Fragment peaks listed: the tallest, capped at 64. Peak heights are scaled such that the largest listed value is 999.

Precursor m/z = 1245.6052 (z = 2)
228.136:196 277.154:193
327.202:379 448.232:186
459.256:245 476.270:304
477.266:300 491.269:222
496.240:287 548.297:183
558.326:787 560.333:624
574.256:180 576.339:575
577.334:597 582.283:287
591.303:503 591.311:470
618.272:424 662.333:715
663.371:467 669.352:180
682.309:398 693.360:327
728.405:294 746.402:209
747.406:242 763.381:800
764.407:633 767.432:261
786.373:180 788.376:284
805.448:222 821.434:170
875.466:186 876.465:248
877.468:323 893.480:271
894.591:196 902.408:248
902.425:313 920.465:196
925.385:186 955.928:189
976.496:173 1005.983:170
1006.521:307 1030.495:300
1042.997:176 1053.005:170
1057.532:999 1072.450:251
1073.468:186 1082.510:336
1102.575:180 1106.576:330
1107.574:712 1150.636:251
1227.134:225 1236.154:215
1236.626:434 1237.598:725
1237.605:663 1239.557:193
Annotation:
496.24 y(4)+
682.31 y(6)+ +GE
925.39 y(8)+ +NE
1072.45 y(9)+ +F
1082.51 y(19)++
228.14 b(2)+ +NL
327.20 b(3)+ +V
591.31 b(5)+ +YT
805.45 b(7)+ +TI
920.47 b(8)+ +D
1239.56 y(11)-NH3+
1102.58 b(10)-H2O+
Assignment: NLVYTTIDSLNAIFNEGEYADK
Estimated probability: 90%
Alternative assignments: none
Modifications: none; Formula: C111H168N26O39; Precursor mass error: -0.1 ppm; Intensity explained: 15%; Cleavages seen: 9 of 21
Likely interfering peptide: YIVTVSTGATGVADYLLTADDITK (2+), giving b(2)+ 277.15, y(4)+ 476.27, b(5)+ 576.34, y(6)+ 662.33, b(6)+ 663.37, y(7)+ 763.38, b(8)+ 821.43, y(8)+ 876.47

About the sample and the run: Organism: Flavobacterium sp. F52. Sample conditions: strain: DSM2064 (UW101); material: whole cells; medium: minimal A medium with xyloglucan. The peptides result from digestion with trypsin. Analysis was carried out on Orbitrap Fusion.